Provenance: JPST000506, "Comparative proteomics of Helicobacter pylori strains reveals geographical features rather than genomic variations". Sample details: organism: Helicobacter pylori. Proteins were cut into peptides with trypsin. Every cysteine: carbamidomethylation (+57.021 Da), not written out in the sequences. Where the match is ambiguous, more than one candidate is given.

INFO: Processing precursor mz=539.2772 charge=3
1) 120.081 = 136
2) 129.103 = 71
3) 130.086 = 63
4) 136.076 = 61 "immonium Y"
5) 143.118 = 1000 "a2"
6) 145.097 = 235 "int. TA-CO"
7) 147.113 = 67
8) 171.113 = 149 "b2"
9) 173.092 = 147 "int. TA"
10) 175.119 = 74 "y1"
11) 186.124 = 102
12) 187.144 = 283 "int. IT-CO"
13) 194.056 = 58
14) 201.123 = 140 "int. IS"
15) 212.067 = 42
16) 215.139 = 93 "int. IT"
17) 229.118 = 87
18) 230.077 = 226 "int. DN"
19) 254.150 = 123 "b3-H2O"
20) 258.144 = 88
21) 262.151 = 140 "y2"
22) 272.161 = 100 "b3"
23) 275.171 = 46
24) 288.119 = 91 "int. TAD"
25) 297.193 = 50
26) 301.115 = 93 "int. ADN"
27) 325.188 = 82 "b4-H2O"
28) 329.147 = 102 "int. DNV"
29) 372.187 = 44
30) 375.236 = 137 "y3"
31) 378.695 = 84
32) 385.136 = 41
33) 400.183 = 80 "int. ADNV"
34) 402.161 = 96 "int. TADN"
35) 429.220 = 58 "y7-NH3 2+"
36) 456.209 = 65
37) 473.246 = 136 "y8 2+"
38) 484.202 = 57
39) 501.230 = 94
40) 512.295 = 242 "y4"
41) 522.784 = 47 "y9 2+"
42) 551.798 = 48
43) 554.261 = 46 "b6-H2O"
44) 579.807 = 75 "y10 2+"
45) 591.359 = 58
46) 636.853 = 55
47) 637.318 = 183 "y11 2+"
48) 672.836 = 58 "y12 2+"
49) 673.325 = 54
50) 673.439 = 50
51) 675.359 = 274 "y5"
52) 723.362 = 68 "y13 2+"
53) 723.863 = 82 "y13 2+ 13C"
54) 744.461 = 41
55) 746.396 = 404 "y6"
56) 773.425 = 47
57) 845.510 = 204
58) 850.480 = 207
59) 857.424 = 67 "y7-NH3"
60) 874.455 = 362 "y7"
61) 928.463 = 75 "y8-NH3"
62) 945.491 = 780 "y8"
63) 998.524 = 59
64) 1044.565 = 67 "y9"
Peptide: GITADNVAQAYHISR
How sure: very high
Theoretical neutral mass: 1614.8114 Da; Precursor mass error: -1.0 ppm; Explained intensity: 76%; Bond coverage: 13 of 14